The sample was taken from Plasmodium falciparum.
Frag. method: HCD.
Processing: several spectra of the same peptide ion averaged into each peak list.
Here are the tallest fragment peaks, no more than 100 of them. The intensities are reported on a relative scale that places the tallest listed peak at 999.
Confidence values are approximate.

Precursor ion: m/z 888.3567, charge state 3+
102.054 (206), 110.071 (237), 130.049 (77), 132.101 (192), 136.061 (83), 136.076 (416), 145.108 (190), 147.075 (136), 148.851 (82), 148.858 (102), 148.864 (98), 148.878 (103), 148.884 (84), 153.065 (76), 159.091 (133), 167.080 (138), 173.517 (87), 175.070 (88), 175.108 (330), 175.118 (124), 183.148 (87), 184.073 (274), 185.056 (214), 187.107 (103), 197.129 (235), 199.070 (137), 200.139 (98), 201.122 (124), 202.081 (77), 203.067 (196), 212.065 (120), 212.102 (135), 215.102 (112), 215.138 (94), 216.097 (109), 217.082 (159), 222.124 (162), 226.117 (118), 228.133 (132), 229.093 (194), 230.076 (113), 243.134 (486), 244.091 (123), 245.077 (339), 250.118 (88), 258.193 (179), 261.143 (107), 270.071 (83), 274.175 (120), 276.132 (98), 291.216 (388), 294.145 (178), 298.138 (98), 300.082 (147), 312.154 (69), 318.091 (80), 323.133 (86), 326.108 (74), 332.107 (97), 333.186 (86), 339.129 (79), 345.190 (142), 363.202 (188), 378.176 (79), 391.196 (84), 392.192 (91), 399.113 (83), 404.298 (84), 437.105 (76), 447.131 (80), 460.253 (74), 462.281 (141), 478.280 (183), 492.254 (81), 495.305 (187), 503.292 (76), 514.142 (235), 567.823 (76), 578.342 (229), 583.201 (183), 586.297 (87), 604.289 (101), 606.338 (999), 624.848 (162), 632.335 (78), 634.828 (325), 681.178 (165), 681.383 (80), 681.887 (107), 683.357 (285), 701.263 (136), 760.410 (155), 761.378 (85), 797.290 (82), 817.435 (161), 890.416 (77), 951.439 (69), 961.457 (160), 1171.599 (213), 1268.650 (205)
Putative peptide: [+144.1021]-LYGQPGGPS[+79.9663]PQPS[+79.9663]GDEDVDSDEL, tentative; or [+144.1021]-LYGQPGGPS[+79.9663]PQPSGDEDVDS[+79.9663]DEL, tentative
Peak assignments under the best match: 132.10 y1 | 261.14 y2 | 258.19 b1 | 478.28 b3 | 606.34 b4 | 760.41 b6 | 817.44 b7 | 243.13 y2-H2O | 578.34 a4 | 102.05 imm E | 136.08 imm Y | 145.11 whole tag